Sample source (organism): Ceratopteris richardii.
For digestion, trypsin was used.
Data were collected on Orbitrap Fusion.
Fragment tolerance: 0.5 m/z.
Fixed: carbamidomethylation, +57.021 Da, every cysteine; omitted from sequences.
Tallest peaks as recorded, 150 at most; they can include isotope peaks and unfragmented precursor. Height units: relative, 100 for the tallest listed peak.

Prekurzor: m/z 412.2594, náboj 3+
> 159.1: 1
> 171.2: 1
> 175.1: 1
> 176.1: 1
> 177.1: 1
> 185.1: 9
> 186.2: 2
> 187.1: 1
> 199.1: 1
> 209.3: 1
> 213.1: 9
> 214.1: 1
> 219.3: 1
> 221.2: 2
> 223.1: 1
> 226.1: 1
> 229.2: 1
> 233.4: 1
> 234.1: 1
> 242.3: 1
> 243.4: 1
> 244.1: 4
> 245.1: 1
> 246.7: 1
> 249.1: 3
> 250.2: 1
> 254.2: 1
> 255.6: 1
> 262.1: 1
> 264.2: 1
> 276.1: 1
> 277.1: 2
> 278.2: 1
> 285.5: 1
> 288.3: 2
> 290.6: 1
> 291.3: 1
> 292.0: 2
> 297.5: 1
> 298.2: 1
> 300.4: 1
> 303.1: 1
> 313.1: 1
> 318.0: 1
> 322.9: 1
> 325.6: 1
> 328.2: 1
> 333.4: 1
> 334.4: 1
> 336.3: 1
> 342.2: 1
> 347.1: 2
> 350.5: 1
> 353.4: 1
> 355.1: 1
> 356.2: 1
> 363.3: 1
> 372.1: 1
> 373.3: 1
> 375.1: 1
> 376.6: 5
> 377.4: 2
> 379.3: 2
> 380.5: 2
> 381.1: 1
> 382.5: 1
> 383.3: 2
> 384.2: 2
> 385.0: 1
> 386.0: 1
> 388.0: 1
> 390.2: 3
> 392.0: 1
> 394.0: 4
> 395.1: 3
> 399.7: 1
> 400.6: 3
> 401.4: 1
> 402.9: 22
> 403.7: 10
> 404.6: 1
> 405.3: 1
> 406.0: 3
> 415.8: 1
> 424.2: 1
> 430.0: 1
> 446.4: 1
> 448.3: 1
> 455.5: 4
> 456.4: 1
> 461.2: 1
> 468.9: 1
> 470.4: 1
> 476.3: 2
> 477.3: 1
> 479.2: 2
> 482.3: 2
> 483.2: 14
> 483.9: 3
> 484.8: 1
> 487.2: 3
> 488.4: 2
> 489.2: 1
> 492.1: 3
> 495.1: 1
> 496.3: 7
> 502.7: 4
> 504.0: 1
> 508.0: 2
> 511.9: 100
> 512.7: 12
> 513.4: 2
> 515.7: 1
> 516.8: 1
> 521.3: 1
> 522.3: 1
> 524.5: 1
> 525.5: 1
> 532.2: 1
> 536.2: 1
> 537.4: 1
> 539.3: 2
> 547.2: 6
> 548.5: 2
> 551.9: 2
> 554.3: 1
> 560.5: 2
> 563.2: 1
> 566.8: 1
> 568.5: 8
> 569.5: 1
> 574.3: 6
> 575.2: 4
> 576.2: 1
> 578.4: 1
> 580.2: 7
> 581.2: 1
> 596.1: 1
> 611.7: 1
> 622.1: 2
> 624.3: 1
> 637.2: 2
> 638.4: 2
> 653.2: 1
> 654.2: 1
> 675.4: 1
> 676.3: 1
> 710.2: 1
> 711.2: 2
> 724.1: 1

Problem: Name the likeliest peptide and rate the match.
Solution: VILTTHLGRPK, 0.90

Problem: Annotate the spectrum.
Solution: y2 = 244.1 | y8 2+ = 455.5 | y9 2+ = 511.9 | y10 2+ = 568.5 | b2 = 213.1 | b9 2+ = 496.3 | a2 = 185.1

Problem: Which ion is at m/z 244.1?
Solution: m/z 244.1 is y2: the last 2 residues (PK), charge 1+.

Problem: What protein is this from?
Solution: Phosphoglycerate kinase (KP509_10G078900, A0A8T2TYZ2), residues 153 to 163.

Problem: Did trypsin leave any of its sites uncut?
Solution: No missed cleavages.